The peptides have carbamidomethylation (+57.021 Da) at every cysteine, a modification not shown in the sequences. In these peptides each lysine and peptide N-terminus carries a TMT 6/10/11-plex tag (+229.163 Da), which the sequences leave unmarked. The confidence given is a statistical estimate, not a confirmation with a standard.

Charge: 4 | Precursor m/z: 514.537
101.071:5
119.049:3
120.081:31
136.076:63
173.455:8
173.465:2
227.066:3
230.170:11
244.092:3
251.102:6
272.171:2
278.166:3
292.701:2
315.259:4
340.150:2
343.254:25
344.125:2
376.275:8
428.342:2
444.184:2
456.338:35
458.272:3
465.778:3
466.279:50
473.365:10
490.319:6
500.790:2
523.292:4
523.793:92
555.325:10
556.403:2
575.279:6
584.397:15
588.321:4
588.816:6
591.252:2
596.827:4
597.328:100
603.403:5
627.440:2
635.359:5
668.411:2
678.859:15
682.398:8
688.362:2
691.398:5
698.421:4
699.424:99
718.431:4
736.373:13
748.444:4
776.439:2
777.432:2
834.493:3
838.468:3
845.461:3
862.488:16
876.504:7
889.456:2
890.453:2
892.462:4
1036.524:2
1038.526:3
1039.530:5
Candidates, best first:
1. LLQDYFN(deam)GRDLNK - 99%
Mods: deamidation on N7 | Share of listed intensity explained: 83% | Bond coverage: 11 of 12 | Protein match: Heat shock 70 kDa protein 1-like (HSPA1L, P34931) | Location: 351-363 | Protein's organism: Homo sapiens | Residues whose order the peaks leave open: G8-R9
Matched peaks:
y1: 376.28
y2: 490.32
y3: 603.40
y4: 718.43
y6^2+: 466.28
y7^2+: 523.79
y8^2+: 597.33
y9^2+: 678.86
y10^2+: 736.37
b1: 343.25
b2: 456.34
b3: 584.40
b4: 699.42
b5: 862.49
y8-H2O^2+: 588.32
y8-NH3^2+: 588.82
b4-NH3: 682.40
b5-NH3: 845.46
a1: 315.26
a2: 428.34
a3: 556.40
a5: 834.49
internal QD: 244.09
internal N(deam)GRD: 444.18
Q immonium: 101.07
F immonium: 120.08
Y immonium: 136.08
cleaved tag: 230.17

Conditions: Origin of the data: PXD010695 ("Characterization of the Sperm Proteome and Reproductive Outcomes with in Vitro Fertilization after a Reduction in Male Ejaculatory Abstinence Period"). Source species: Homo sapiens. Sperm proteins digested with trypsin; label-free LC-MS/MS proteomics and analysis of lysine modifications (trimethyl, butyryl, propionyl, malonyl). Sample details: material: sperm from semen; clinical group: normal. Digestion was done with trypsin. MS2 spectra: HCD, acquired on Orbitrap Fusion.